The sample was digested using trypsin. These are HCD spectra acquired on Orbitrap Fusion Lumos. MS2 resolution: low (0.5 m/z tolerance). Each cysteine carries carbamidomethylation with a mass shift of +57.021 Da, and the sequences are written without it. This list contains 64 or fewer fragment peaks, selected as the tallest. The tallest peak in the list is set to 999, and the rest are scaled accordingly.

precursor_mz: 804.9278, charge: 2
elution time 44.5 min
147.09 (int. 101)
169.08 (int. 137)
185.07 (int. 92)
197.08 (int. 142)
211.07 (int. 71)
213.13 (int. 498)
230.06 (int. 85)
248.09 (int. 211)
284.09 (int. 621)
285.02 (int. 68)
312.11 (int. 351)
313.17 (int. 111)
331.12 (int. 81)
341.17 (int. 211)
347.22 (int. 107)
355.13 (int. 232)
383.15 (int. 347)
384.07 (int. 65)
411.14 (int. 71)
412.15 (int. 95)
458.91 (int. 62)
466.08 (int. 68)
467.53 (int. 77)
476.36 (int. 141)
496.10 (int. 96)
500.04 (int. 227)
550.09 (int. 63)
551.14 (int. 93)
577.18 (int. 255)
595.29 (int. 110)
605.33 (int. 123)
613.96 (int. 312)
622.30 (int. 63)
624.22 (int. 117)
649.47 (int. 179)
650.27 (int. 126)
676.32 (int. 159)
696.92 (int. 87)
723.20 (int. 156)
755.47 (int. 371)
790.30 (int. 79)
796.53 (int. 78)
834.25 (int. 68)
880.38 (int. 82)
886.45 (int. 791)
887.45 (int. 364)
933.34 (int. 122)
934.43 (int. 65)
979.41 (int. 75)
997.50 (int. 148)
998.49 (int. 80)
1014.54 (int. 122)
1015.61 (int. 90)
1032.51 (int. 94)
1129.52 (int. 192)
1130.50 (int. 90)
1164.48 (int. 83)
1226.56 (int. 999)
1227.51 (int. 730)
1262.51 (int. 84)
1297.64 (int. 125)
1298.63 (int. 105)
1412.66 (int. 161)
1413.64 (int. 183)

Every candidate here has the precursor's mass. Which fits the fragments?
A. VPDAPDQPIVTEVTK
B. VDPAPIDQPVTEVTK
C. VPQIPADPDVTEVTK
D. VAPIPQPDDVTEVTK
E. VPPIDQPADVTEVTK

The answer is A. Number of matched b and y ions: 23 for A, 17 for B, 12 for C, 10 for D and 13 for E.

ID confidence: 99%
Explained peaks: y1 = 147.09, a2 = 169.08, b2 = 197.08, y2-H2O = 230.06, y2 = 248.09, a3 = 284.09, b3 = 312.11, y3 = 347.22, a4 = 355.13, b4 = 383.15, b4 iso1 = 384.07, y4 = 476.36, b6-H2O or y5 = 577.18, b6 = 595.29, y11(2+) = 613.96, y12(2+) = 649.47, y6 = 676.32, b7 = 723.20, y14(2+) = 755.47, y8 = 886.45, y8 iso1 = 887.45, b9 = 933.34, b9 iso1 = 934.43, y9-NH3 = 997.50, y9-NH3 iso1 = 998.49, y9 = 1014.54, y9 iso1 = 1015.61, b10 = 1032.51, y10 = 1129.52, y10 iso1 = 1130.50, y11 = 1226.56, y11 iso1 = 1227.51, b12 = 1262.51, y12 = 1297.64, y12 iso1 = 1298.63, y13 = 1412.66